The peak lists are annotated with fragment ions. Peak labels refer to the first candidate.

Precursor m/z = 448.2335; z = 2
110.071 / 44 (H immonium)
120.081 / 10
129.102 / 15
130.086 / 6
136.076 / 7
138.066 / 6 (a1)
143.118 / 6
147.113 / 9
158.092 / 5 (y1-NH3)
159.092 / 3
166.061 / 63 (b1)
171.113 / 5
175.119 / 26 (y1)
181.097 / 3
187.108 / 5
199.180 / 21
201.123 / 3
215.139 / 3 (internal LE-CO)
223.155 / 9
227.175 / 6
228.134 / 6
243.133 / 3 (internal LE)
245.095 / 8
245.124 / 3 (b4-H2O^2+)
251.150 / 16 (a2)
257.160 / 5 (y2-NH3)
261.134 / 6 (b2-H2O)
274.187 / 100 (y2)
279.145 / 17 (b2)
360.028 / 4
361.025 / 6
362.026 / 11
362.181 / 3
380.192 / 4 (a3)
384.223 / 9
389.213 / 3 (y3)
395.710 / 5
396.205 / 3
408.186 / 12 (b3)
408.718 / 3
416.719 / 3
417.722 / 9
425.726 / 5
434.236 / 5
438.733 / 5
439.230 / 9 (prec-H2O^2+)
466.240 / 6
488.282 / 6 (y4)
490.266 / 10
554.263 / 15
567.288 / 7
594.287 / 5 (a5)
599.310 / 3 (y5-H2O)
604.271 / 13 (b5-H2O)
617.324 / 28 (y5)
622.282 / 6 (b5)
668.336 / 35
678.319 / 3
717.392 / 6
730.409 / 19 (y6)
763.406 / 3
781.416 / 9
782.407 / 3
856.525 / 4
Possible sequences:
1. [Formyl]-HLEVDVR (confidence 90%)
Chemical formula: C38H62N12O13; Error: -3.9 ppm; Intensity explained: 58%; Cleavages seen: 6 of 6; Neutral mass: 894.452 Da; Order not shown by the fragments: none

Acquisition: Enzymatic digestion was performed using trypsin. The spectra were recorded on Q Exactive HF-X.